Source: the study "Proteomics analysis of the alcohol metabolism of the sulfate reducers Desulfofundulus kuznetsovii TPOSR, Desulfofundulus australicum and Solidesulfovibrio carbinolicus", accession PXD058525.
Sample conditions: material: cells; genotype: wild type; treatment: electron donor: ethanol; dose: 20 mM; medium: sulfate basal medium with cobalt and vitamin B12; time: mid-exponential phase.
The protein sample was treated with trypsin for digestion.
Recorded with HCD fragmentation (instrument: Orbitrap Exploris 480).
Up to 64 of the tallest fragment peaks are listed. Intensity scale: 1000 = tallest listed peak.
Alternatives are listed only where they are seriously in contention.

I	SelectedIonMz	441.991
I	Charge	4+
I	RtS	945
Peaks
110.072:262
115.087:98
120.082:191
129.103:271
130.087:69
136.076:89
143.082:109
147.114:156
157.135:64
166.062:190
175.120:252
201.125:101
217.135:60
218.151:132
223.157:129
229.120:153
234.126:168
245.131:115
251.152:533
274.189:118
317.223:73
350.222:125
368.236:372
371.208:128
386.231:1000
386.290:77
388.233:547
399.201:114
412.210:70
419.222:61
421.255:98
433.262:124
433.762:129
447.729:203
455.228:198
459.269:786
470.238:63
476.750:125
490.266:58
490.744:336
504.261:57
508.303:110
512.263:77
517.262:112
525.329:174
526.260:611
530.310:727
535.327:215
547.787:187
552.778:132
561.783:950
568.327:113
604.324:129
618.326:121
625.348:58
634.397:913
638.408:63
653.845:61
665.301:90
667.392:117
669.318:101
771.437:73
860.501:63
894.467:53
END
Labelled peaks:
- 175.120: y1 +R
- 274.189: y2 +V
- 388.233: y3 +N
- 459.269: y4 +A
- 530.310: y5 +A
- 229.120: b2 +LD
- 455.228: b8^2
- 490.744: b9^2 +A
- 526.260: b10^2 +A
- 561.783: b11^2 +A
- 618.326: b12^2 +I
- 653.845: b13^2 +A
- 371.208: y3-17
- 517.262: b10-18^2
- 552.778: b11-18^2
- 201.125: a2
- 115.087: internal AA-28
- 143.082: internal AA
- 110.072: Imm-H
Likeliest peptide: LDTKEGQHAAAIAANVR
Probability correct: 0.99
Mods: none; Share of listed intensity explained: 44%; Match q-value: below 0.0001; Observed mass: 1763.935 Da
Likely also present: LHVAFVAK (2+, m/z 442.77): y1 147.114, y2 218.151, b2 251.152, b3 350.222, b4 421.255, y5 535.327, b5 568.327, y6 634.397, b6 667.392